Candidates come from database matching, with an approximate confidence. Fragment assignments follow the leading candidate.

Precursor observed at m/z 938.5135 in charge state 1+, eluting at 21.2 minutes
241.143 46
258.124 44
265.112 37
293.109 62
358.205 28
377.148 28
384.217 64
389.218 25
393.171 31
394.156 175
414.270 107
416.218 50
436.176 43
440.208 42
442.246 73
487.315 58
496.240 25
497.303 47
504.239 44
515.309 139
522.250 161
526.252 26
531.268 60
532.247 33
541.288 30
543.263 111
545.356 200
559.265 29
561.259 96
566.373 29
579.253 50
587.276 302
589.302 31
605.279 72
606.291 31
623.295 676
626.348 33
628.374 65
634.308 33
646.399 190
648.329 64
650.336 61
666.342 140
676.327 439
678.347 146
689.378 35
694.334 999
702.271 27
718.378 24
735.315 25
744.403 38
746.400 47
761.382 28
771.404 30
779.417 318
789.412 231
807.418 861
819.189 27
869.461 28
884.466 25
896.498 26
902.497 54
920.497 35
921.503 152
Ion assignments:
ion	m/z
a2	265.112
b2	293.109
b3	394.156
KTAL internal	414.270
b4-H2O	504.239
b4	522.250
y5	545.356
b5-H2O	605.279
b5-H2O 13C	606.291
b5	623.295
y6	646.399
a6	666.342
b6-H2O	676.327
b6	694.334
a7	779.417
b7-H2O	789.412
b7	807.418
p-H2O	920.497
Sequence: YETKTALL
Probability: 99%
Also possible: -
Mods: none | Calculated monoisotopic mass: 937.5120 Da | Mass error: -6.2 ppm | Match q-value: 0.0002 | Observed mass: 937.506 Da | Order not shown by the fragments: Y1-E2

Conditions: Sample: Homo sapiens. Recorded for this sample: material: pleural effusion cells; clinical group: epithelioid malignant pleural mesothelioma; extract: HLA class I peptides (W6/32 immunoprecipitation). Digestion protocol: none (no protease). Instrument used: Bruker Daltonics timsTOF series.